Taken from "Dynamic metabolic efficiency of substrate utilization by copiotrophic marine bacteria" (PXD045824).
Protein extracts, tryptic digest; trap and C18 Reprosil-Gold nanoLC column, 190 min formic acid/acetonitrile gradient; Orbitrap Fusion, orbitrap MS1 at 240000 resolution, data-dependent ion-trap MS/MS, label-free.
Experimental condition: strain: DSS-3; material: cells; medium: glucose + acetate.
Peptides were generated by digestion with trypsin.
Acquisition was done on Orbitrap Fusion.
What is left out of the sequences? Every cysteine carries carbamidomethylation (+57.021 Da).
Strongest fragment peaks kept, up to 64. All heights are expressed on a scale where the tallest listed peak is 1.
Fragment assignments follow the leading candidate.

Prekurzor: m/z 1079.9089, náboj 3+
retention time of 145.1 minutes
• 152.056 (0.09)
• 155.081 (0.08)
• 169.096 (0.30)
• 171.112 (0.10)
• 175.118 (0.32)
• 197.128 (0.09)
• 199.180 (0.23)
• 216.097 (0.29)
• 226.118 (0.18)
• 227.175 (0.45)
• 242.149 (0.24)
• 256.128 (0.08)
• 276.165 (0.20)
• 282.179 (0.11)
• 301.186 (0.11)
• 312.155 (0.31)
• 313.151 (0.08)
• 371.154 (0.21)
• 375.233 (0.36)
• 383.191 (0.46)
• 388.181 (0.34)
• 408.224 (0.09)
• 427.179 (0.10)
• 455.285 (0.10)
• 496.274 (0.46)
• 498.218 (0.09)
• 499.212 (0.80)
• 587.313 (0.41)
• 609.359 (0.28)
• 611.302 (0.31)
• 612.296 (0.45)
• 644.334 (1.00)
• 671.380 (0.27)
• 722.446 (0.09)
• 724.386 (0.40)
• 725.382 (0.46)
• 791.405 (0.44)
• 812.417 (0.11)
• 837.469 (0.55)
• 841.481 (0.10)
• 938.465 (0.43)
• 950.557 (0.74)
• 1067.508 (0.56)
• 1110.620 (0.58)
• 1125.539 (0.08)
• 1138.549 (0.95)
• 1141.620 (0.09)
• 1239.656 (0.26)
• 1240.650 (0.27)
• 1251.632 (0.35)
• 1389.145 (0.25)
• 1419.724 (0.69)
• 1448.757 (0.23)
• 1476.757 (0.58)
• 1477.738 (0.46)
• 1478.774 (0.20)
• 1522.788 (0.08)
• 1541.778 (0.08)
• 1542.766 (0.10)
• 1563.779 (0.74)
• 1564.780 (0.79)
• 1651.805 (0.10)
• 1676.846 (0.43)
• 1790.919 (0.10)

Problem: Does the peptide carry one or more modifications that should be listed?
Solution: None.

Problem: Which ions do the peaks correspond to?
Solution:
y1 +R 175.118
y2 +T 276.165
y3 +V 375.233
y5 +PD 587.313
y6 +G 644.334
y7 +F 791.405
y8 +F 938.465
y9 +E 1067.508
y10 +A 1138.549
y11 +L 1251.632
y13 +PA 1419.724
y15 +SG 1563.779
y16 +L 1676.846
b2 +IL 227.175
b4 +LD 455.285
b8 837.469
b9 +I 950.557
b14 1448.757
a2 199.180
internal-GP 155.081
internal-PA 169.096
internal-PV 197.128
internal-GPA 226.118
internal-QI 242.149
internal-PAS 256.128
internal-AIP 282.179
internal-DPV 312.155
internal-SGPA 313.151
internal-PASD 371.154
internal-PVDA 383.191
internal-DPVD 427.179
internal-PVDAI 496.274
internal-PASDQ 499.212
internal-PASDQI 612.296
y15 M+1 1564.780

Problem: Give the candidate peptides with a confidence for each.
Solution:
* ILLDPVDAIPASDQILSGPALAEFFGPDVTR | 99%

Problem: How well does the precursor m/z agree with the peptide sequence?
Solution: By calculation the m/z is 1079.9062, which means an error of +2.5 ppm.

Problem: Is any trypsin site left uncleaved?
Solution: None.

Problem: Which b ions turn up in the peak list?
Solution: b2, b4, b8, b9 and b14.

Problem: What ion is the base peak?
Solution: The peak at m/z 644.334 is assigned to y6, which represents the last 6 residues (GPDVTR), charge 1+.